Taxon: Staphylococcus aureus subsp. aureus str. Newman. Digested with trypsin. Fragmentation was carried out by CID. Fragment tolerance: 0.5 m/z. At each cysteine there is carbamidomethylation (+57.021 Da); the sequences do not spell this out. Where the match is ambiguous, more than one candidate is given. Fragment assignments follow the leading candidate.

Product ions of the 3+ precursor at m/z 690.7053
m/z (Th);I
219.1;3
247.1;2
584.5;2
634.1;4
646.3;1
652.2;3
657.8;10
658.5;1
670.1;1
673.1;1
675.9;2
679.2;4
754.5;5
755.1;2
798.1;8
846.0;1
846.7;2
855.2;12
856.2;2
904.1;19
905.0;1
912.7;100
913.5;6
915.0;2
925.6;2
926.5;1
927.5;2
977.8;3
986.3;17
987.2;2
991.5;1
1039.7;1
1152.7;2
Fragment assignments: 584.5 = y10++ | 754.5 = y13++ | 798.1 = y14++ | 855.2 = y15++ | 912.7 = y16++ | 986.3 = y17++ | 657.8 = y17+++ | 247.1 = b2 | 219.1 = a2
Candidates, best first:
1) VFDNSQLVAEYAADIIR[Label:13C(6)15N(4)]K[Label:13C(6)15N(2)] (90%)
Elemental formula: C80[13C]12H146N18[15N]6O29
Theoretical neutral mass: 2069.0912 Da
Share of listed intensity explained: 70%
Backbone bonds with an ion: 6 of 17
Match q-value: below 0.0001
Protein match: Uncharacterized protein (NWMN_1746, A0A0H3KHB9)
Position in protein: 7-24
Taxon: Staphylococcus aureus